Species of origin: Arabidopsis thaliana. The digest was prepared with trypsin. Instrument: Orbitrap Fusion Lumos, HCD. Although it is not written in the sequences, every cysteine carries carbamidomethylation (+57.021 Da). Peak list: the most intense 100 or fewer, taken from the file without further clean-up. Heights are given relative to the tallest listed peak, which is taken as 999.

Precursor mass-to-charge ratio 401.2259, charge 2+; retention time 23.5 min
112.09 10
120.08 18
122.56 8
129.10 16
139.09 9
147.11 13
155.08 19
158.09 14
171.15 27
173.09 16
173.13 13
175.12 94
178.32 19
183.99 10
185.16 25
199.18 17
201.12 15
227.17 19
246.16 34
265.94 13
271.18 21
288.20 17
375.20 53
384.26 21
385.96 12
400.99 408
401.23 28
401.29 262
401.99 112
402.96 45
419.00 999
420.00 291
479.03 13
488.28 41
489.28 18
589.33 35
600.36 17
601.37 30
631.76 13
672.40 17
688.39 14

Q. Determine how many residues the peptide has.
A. A total of 7 residues.

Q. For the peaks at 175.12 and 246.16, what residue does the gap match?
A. The gap comes to 71.04. The residue that fits is alanine (A), residue mass 71.04.

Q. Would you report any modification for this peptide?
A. No reportable modification.

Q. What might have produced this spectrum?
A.
- EALIEAR: very likely, 85%
- EALLEAR: long shot, 5%
- EAILEAR: long shot, 5%
I/L variants: identical fragment masses.

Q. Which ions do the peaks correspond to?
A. 112.09 immonium R-NH3, 158.09 y1-NH3, 173.09 a2, 175.12 y1, 246.16 y2, 375.20 y3, 488.28 y4, 601.37 y5, 672.40 y6

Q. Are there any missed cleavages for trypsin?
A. Missed sites: 0.

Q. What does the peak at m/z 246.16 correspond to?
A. m/z 246.16 is assigned as y2, that is, the last 2 residues (AR), charge 1+.

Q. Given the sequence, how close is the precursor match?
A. The calculated m/z equals 401.2269; accordingly, the error equals -2.5 ppm.